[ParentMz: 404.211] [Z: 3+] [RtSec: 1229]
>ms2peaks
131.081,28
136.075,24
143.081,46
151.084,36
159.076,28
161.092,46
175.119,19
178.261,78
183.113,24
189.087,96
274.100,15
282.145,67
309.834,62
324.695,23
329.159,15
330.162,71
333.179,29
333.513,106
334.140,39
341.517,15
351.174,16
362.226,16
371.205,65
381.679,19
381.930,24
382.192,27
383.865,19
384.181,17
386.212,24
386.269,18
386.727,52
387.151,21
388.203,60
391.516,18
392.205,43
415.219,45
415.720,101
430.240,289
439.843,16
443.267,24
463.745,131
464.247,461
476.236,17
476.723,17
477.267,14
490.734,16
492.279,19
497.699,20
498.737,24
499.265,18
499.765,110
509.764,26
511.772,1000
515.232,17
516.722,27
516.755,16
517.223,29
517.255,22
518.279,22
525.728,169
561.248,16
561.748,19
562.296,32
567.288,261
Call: STYSSVRPASR
Confidence: very strong, 99%
PTMs: none | Chemical formula: C50H83N17O18 | Explained intensity: 38% | Source protein: Cytospin-B (SPECC1, Q5M775) | Species: Homo sapiens | Measured neutral mass: 1209.611 Da | Residues whose order the peaks leave open: Y3-S4, S5-R7, P8-S10
What each peak is: 175.119 is y1+, 430.240 is y4+, 386.727 is y7++, 511.772 is y9++, 341.517 is y9+++, 562.296 is y10++, 189.087 is b2+, 334.140 is b3-H2O+, 382.192 is b7-H2O++, 161.092 is a2+, 136.075 is immonium Y

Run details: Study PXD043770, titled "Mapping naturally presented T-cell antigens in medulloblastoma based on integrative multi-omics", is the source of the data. Taxonomy: Homo sapiens. Sample details: material: brain tumor tissue; clinical group: medulloblastoma; extract: HLA class I immunoprecipitation (W6/32). The analysis was done without digesting the sample with a protease. Setup: Orbitrap Fusion Lumos, CID.